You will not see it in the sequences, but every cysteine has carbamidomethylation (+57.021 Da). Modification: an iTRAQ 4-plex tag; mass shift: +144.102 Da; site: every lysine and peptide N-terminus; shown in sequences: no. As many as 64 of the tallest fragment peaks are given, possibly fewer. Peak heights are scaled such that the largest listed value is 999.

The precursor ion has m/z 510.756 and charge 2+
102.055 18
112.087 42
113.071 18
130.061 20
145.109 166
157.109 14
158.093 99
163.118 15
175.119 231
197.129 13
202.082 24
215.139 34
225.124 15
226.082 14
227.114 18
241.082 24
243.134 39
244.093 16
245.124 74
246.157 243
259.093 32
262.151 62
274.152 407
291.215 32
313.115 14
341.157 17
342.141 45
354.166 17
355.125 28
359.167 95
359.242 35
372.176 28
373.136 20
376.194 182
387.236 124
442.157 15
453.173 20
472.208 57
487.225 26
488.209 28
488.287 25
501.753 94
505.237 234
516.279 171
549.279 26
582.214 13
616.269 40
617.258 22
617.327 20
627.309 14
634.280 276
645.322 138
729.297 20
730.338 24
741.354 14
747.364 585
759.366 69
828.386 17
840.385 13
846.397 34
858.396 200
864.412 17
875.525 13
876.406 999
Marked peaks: 175.119 y1 +R, 262.151 y2 +S, 376.194 y3 +N, 505.237 y4 +E, 634.280 y5 +E, 747.364 y6 +I, 274.152 b1 +E, 387.236 b2 +I, 516.279 b3 +E, 645.322 b4 +E, 759.366 b5 +N, 846.397 b6 +S, 157.109 y1-18, 158.093 y1-17, 245.124 y2-17, 359.167 y3-17, 487.225 y4-18, 488.209 y4-17, 616.269 y5-18, 617.258 y5-17, 730.338 y6-17, 627.309 b4-18, 741.354 b5-18, 828.386 b6-18, 246.157 a1, 359.242 a2, 488.287 a3, 617.327 a4, 501.753 prec-18^2, 202.082 int(NS), 215.139 int(IE-28), 225.124 int(IE-18), 226.082 int(EN-18), 241.082 int(EE-18), 243.134 int(IE), 244.093 int(EN), 259.093 int(EE), 354.166 int(IEE-18), 355.125 int(EEN-18), 372.176 int(IEE), 373.136 int(EEN), 102.055 imm(E), 112.087 imm(R-17), 145.109 tag ion
Sequence: EIEENSR - 99%
Chemical formula: C38[13C]3H69N12[15N]O17; Calculated mass: 1019.5005 Da; Backbone bonds with an ion: 6 of 6; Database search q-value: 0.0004; Protein match: Pyridoxal-dependent decarboxylase domain-containing protein 1 (Pdxdc1, Q99K01); Measured neutral mass: 1019.497 Da

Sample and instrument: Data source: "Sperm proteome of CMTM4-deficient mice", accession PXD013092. Sampled organism(s): Mus musculus. Recorded for this sample: material: sperm; itraq mix: Cmtm4 knockout and wild type. Digestion enzyme: trypsin. Spectra from Q Exactive.